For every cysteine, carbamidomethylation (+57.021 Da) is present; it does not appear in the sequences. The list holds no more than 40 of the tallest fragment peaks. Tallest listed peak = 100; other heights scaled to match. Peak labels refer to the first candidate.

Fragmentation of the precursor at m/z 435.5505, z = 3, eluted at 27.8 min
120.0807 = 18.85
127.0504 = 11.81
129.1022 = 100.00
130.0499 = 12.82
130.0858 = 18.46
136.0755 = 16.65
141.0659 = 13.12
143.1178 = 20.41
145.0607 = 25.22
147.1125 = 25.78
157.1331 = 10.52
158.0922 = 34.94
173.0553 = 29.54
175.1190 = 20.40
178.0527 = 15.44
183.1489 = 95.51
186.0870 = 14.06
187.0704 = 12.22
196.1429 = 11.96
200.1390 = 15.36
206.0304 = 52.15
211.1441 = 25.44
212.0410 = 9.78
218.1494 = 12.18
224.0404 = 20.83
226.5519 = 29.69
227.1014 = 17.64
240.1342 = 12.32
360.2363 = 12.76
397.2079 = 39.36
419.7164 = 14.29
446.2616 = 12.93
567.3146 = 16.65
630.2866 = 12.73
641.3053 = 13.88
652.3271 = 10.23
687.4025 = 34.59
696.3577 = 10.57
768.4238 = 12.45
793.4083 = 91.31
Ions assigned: {"y1 +K": 147.1125, "y4 +YKE": 567.3146, "y5 +E": 696.3577, "y6 +P": 793.4083, "y6 2+": 397.2079, "b2 +DG": 173.0553, "y1-H2O": 129.1022, "y1-NH3": 130.0858, "a2": 145.0607, "immonium Y": 136.0755}
Plausible peptides:
#1 DGEPLPEYKEK, firm
Formula: C58H89N13O21 | Error: +0.1 ppm | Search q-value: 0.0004 | Source protein: ABC-type dipeptide transport system, periplasmic component (Ferpe_2007, H9UEW1) | Taxon: Fervidobacterium pennivorans | Measured neutral mass: 1303.630 Da | Order taken from the database: D1-G2, E3-L5, Y8-E10

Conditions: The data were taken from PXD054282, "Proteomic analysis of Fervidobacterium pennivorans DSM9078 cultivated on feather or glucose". Taxonomy: Fervidobacterium pennivorans DSM 9078. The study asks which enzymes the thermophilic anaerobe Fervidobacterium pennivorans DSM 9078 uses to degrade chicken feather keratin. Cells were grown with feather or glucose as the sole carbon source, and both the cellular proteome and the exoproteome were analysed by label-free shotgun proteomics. Recorded for this sample: strain: DSM 9078; genome: CP003260. Proteins were cut into peptides with trypsin. The data come from Orbitrap Exploris 480.